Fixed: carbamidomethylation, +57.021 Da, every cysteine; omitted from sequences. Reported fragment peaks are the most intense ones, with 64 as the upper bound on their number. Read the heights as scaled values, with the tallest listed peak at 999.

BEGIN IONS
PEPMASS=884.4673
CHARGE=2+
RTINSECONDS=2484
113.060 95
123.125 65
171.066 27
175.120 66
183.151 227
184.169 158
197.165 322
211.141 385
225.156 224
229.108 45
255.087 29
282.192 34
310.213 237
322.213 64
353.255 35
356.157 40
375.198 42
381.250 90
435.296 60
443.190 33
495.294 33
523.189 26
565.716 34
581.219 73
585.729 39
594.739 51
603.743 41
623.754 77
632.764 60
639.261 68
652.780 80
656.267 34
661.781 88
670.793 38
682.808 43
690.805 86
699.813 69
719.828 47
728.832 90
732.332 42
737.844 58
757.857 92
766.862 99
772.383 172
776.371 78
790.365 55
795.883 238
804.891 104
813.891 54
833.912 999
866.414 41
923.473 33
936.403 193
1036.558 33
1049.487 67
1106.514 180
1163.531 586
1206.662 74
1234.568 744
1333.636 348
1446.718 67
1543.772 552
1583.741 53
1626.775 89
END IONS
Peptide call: [Delta:H(2)C(2)]-VVPLVAGGICQCLAER - likely, 80%; alternatively something else - long shot, 20%
Observed mass: 1766.920 Da
What each peak is: 175.120 = y1; 375.198 = y3; 776.371 = y6; 936.403 = y7; 1049.487 = y8; 1106.514 = y9; 1163.531 = y10; 1234.568 = y11; 1333.636 = y12; 1446.718 = y13; 1543.772 = y14; 772.383 = y14++; 322.213 = b3; 435.296 = b4; 197.165 = a2; 310.213 = int(VPL); 381.250 = int(PLVA); 495.294 = int(PLVAGG)

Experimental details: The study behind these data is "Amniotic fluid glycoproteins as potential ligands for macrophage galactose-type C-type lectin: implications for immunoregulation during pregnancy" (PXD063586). The specimen is from Homo sapiens. The study tests whether human amniotic fluid glycoproteins bind the macrophage galactose-type C-type lectin (MGL, CLEC10A), a possible immunoregulatory route during pregnancy. Amniotic fluid proteins were isolated by MGL pull-down and by the GalNAc-binding lectins WFL and VVL, and identified by LC-MS/MS. MGL-isolated proteins were also separated by gel into fractions. Proteolytic enzyme: trypsin. Data acquired on Orbitrap Exploris 480.